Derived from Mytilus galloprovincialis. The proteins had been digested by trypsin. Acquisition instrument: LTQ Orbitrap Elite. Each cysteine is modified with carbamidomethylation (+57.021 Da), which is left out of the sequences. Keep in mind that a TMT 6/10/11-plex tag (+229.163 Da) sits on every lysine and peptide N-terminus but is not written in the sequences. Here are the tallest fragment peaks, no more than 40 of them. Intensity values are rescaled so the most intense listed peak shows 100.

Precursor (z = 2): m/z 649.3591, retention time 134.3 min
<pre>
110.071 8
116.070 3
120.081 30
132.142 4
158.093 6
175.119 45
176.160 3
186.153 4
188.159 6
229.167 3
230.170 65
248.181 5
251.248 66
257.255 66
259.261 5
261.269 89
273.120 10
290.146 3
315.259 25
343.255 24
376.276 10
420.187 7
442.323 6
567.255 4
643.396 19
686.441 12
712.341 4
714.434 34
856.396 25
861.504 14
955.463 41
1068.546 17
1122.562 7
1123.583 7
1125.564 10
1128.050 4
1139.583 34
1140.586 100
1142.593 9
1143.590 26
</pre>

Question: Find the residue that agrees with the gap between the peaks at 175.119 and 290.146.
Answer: The distance between the peaks is 115.027, which fits the residue mass of aspartate (D), 115.027.

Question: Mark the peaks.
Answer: y1+ +R (175.12) | y2+ +D (290.15) | y6+ (712.34) | y8+ +GS (856.40) | y9+ +V (955.46) | b1+ +I (343.26) | b2+ +V (442.32) | b5+ +GSG (643.40) | b6+ +A (714.43) | b7+ +F (861.50) | y1-NH3+ (158.09) | y2-NH3+ (273.12) | y3-NH3+ (420.19) | y4-NH3+ (567.26) | a1+ (315.26) | a6+ (686.44) | imm(F) (120.08) | tag ion (230.17)

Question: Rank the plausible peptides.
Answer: IVGSGAFFDR
Reliability: 99%
Other contenders: none

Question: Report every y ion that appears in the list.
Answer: y1, y2, y6, y8 and y9.

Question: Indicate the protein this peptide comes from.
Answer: GPR158/179 extracellular domain-containing protein (MGAL_10B008143, A0A8B6F1F9), residues 592 to 601.